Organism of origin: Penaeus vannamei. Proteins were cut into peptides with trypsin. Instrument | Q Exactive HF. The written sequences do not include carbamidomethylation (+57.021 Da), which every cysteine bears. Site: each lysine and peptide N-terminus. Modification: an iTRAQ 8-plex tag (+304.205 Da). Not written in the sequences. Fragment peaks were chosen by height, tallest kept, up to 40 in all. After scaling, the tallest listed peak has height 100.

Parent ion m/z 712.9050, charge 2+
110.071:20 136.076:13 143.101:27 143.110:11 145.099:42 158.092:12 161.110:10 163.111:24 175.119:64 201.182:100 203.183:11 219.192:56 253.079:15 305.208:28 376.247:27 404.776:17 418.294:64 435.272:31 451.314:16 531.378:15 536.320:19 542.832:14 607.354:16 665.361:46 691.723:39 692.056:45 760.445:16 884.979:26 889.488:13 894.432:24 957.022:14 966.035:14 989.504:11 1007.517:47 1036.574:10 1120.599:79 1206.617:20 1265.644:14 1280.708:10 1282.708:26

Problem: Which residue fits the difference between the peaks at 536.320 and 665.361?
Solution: A difference of 129.041 is observed; it matches glutamate (E), residue mass 129.043.

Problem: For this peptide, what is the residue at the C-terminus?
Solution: Arginine, written R.

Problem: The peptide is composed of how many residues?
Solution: 9 residues in total.

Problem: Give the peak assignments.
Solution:
- y1-NH3, 158.092
- y1, 175.119
- b1, 418.294
- b2, 531.378
- y4, 536.320
- y5, 665.361
- b4, 760.445
- b5, 889.488
- y7, 894.432
- y8-H2O, 989.504
- y8, 1007.517
- b6, 1036.574

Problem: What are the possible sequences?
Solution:
1) LINDEFLTR, secure